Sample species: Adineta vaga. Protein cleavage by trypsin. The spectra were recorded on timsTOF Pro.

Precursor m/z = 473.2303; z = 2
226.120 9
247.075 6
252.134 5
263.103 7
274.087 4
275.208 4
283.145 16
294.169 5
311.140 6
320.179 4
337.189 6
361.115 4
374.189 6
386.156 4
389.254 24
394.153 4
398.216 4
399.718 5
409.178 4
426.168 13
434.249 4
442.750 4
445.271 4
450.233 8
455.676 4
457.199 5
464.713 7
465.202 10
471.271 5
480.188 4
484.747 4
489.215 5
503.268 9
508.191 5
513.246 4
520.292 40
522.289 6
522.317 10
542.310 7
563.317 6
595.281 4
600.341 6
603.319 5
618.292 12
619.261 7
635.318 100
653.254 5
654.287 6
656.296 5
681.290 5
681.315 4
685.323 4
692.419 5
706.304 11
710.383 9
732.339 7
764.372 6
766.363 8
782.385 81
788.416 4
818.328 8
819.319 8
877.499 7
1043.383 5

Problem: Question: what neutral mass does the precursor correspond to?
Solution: The neutral mass is 944.446 Da, from (m/z − 1.00728) × 2.

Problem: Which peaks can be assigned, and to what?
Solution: 275.21 y_2, 389.25 y_3, 520.29 y_4, 635.32 y_5, 782.39 y_6, 311.14 b_2, 426.17 b_3, 503.27 y_4-NH3, 252.13 y_4-NH3++, 618.29 y_5-NH3, 764.37 y_6-H2O, 283.15 a_2, 464.71 p-NH3++, 247.08 int. DM, 263.10 int. FD, 374.19 int. MNK, 489.22 int. DMNK

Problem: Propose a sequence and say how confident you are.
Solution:
1. YFDMNKK: high

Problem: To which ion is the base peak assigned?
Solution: m/z 635.318 is y_5: the last 5 residues (DMNKK), charge 1+.

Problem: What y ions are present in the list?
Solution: y2, y3, y4, y5 and y6.

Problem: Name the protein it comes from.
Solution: ENTH domain-containing protein (EDS130_LOCUS22338, A0A814SD60, Adineta ricciae), residues 225 to 231 (other genes whose proteins hold it: 9).